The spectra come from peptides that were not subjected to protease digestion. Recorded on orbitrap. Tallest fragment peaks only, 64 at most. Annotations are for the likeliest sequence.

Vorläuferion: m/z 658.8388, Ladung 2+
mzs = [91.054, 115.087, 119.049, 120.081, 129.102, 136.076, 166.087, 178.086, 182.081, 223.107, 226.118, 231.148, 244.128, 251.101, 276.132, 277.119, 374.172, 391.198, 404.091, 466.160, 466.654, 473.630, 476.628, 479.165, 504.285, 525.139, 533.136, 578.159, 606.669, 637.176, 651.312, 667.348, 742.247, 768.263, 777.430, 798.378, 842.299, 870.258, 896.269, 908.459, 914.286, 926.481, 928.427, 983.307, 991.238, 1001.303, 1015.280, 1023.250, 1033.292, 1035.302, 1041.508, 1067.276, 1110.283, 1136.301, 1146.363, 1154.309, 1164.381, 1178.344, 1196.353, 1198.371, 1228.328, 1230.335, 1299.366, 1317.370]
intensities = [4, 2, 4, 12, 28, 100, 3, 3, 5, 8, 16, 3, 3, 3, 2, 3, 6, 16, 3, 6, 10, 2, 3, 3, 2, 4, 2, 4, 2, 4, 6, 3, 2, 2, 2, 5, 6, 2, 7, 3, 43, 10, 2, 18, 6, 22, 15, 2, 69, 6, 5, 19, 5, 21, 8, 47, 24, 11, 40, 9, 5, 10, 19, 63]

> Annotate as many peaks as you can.
120.081 is imm F | 136.076 is imm Y | 166.087 is y1 | 276.132 is y2-18 | 277.119 is y2-17 | 374.172 is y3-17 | 391.198 is y3 | 504.285 is b4 | 777.430 is b6-18 | 926.481 is b7 | 928.427 is y7 | 1041.508 is y8

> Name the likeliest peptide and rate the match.
KFLDKYMPQF
Estimated confidence: very high, 99%

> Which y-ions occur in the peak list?
y1, y3, y7 and y8.

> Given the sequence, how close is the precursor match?
A theoretical m/z of 658.8390 puts the error at -0.3 ppm.

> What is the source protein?
Oligoribonuclease, mitochondrial (REXO2, Q9Y3B8), residues 149 to 158.